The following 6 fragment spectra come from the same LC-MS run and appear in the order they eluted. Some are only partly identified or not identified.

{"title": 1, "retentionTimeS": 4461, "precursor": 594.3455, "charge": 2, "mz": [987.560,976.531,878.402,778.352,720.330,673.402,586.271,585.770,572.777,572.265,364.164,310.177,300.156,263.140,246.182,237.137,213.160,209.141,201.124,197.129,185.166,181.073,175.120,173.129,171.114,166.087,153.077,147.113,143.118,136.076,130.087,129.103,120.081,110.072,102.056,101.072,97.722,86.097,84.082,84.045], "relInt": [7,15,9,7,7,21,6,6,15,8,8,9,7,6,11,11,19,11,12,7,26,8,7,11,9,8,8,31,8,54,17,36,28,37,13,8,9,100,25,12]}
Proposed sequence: ISSNLGLNTIR
ID confidence: 0.40
Lower-ranked matches: none of these (confidence 0.60)
Fragment annotation: {"immonium L/I": 86.097, "a2": 173.129, "y1": 175.120, "b2": 201.124, "y6": 673.402, "y9": 987.560}

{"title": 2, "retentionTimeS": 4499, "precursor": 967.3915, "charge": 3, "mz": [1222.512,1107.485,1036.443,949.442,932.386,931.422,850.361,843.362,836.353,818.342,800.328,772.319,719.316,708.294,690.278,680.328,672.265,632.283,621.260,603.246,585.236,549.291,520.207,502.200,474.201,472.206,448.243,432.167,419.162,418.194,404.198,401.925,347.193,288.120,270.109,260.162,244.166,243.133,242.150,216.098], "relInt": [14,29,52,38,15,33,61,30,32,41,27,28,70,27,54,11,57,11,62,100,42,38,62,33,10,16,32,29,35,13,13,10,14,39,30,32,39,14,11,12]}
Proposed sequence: DRC(+57.02)PGWASSGEC(+57.02)SNNNAWMSNNC(+57.02)PK isolated at M+1
ID confidence: 0.55
Lower-ranked matches: DRC(+57.02)PGWASSGEC(+57.02)SNNN(+0.98)AWMSNNC(+57.02)PK (confidence 0.20); DRC(+57.02)PGWASSGEC(+57.02)SN(+0.98)NNAWMSNNC(+57.02)PK (confidence 0.05); none of these (confidence 0.20)
Fragment annotation (first sequence): {"y2": 244.166, "y3": 404.198, "b3": 432.167, "y5": 632.283, "y6": 719.316, "b6": 772.319, "b7": 843.362, "y7": 850.361, "y8": 1036.443, "y9": 1107.485}

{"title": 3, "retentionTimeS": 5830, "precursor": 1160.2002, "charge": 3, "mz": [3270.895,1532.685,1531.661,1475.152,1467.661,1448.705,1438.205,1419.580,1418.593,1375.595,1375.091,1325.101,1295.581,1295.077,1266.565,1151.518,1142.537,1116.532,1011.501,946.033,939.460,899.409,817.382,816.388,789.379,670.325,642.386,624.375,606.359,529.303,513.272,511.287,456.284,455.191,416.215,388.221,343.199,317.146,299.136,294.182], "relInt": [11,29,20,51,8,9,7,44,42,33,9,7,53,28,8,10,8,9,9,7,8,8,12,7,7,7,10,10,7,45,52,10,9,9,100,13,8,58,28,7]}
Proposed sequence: STQVILSC(+57.02)GPDNEVTSVSEPSRC(+57.02)EYQMEFK isolated at M+1
ID confidence: 0.90
Calculated mass: 3476.5534 Da | Backbone bonds with an ion: 8 of 29 | Order taken from the database: S1-Q3, P10-E28, F29-K30
Fragment annotation: {"y2": 294.182, "b3-H2O": 299.136, "b3": 317.146, "a4": 388.221, "b4": 416.215, "b5-H2O": 511.287, "b5": 529.303, "b6-H2O": 624.375, "b6": 642.386, "y19-H2O²⁺": 1151.518, "y21²⁺": 1266.565, "y22²⁺": 1295.077, "y22²⁺ iso1": 1295.581, "y23²⁺": 1375.091, "y23²⁺ iso1": 1375.595, "y24²⁺": 1418.593, "y25²⁺": 1475.152, "y26²⁺": 1531.661}

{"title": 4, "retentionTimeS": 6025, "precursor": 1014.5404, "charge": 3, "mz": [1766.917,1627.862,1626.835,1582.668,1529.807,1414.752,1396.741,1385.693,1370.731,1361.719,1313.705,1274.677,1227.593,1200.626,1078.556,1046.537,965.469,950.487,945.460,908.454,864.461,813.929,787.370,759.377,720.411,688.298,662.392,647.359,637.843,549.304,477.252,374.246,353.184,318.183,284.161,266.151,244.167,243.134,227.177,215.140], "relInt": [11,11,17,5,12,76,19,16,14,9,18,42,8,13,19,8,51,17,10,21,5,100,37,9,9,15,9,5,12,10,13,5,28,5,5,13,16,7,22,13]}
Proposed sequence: LLESEETRLEITPPASPVLGGSSSVSQTR isolated at M+1
ID confidence: 0.90
Calculated mass: 3039.5724 Da | Backbone bonds with an ion: 10 of 28 | Order taken from the database: E3-E10, P14-A15, P17-V18, G21-R29
Fragment annotation: {"internal IT": 215.140, "b2": 227.177, "internal LE": 243.134, "internal PPA": 266.151, "internal SPV": 284.161, "internal PPAS": 353.184, "internal PPASPV": 549.304, "y13²⁺": 637.843, "y17²⁺": 813.929, "y18²⁺": 864.461, "y9": 908.454, "y10": 965.469, "y11": 1078.556, "b10": 1200.626, "y13": 1274.677, "b11": 1313.705, "y14": 1361.719, "b12-H2O": 1396.741, "b12": 1414.752, "y16": 1529.807, "y17": 1626.835, "b16": 1766.917}

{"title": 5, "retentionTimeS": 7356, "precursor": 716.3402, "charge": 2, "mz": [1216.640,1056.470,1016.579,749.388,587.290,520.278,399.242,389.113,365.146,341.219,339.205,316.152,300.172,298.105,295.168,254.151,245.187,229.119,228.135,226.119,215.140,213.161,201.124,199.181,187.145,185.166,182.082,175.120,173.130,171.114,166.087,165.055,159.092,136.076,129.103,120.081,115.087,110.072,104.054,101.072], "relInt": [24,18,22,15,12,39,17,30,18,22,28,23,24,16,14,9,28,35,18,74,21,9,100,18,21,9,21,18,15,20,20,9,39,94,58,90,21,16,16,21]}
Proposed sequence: YSNWPTYPQLY
ID confidence: 0.75
Lower-ranked matches: none of these (confidence 0.25)
Fragment annotation: {"immonium Q": 101.072, "immonium Y": 136.076, "immonium W": 159.092, "y1": 182.082, "y2": 295.168, "b3": 365.146, "y4": 520.278}

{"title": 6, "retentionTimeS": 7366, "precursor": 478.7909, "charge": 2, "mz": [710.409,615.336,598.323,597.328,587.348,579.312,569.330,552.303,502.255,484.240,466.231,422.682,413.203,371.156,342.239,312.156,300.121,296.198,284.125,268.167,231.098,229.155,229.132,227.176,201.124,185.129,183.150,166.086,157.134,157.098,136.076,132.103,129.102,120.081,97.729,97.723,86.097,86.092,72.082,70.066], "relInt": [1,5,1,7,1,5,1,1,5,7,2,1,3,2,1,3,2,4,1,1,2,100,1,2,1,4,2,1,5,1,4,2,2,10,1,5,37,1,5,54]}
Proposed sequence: IATESLLPL
ID confidence: 0.99
Calculated mass: 955.5590 Da | Backbone bonds with an ion: 5 of 8 | Order taken from the database: I1-A2, T3-S5
Fragment annotation: {"immonium P": 70.066, "immonium L/I": 86.097, "y1": 132.103, "a2": 157.134, "b2": 185.129, "internal SL": 201.124, "internal LL": 227.176, "y2": 229.155, "internal TE": 231.098, "b3-H2O": 268.167, "y3": 342.239, "b5-H2O": 484.240, "b5": 502.255, "b6-H2O": 597.328, "b6": 615.336, "b7-H2O": 710.409}

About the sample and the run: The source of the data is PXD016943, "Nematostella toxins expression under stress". The sample material stems from Nematostella vectensis. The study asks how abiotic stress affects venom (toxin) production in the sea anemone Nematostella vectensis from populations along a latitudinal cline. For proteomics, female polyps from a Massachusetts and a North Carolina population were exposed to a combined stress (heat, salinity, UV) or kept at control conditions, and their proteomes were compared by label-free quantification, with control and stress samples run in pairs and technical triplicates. Experimental condition: material: whole polyps (3 females pooled); strain: North Carolina population; treatment: control (20 °C, normal conditions). Proteins were subjected to digestion with trypsin. Data were collected with HCD fragmentation on Q Exactive.